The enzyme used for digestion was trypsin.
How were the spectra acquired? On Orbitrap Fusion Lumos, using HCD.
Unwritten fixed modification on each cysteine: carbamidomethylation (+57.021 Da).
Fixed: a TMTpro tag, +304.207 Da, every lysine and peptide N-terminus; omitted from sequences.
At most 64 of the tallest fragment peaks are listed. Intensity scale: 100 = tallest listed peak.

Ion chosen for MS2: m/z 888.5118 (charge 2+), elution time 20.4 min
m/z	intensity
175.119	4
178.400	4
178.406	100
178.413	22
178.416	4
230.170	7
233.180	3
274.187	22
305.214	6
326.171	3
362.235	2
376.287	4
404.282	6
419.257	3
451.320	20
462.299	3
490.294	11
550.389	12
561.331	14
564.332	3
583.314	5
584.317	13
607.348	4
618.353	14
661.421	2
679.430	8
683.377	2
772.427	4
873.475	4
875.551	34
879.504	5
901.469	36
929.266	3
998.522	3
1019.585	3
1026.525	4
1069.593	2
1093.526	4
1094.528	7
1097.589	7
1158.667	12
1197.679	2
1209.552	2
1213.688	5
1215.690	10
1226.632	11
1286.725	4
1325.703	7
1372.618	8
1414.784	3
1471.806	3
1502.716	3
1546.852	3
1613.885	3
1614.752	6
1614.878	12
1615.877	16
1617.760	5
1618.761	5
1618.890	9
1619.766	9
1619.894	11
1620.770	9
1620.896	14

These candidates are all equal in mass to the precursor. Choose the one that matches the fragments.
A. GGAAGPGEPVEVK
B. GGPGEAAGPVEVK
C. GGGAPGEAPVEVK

The answer is A, GGAAGPGEPVEVK.

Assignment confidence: 0.99
Annotation: 305.214 whole tag | 326.171 int. EPV | 362.235 b1 | 419.257 b2 | 451.320 y1 | 462.299 a3 | 490.294 b3 | 550.389 y2 | 561.331 b4 | 618.353 b5 | 661.421 y3-H2O | 679.430 y3 | 772.427 b7 | 873.475 a8 | 875.551 y5 | 879.504 parent-H2O++ | 901.469 b8 | 998.522 b9 | 1069.593 a10 | 1097.589 b10 | 1158.667 y8 | 1197.679 y9-H2O | 1215.690 y9 | 1226.632 b11 | 1286.725 y10 | 1325.703 b12 | 1414.784 y12